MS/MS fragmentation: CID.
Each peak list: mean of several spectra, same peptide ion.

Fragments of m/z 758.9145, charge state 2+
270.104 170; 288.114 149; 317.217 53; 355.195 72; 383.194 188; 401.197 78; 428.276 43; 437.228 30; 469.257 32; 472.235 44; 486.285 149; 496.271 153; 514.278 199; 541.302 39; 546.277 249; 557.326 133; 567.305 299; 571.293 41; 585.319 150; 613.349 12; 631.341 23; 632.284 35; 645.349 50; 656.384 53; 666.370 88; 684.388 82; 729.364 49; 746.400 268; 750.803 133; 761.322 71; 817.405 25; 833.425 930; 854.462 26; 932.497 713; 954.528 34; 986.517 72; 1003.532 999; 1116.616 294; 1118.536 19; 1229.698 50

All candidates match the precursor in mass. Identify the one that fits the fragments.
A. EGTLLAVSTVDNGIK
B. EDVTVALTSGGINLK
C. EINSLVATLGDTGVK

The answer is EGTLLAVSTVDNGIK, option A. b and y ions matched in the spectrum: 14 for A, 0 for B and 1 for C.

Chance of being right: 99%
Fragment assignments: 270.104: b(3)-18; 288.114: b(3); 317.217: y(3); 383.194: b(4)-18; 401.197: b(4); 486.285: a(5); 496.271: b(5)-18; 514.278: b(5); 546.277: y(5); 557.326: a(6); 567.305: b(6)-18; 585.319: b(6); 645.349: y(6); 656.384: a(7); 666.370: b(7)-18; 684.388: b(7); 729.364: y(7)-17; 746.400: y(7); 833.425: y(8); 854.462: b(9)-18; 932.497: y(9); 986.517: y(10)-17; 1003.532: y(10); 1116.616: y(11); 1229.698: y(12)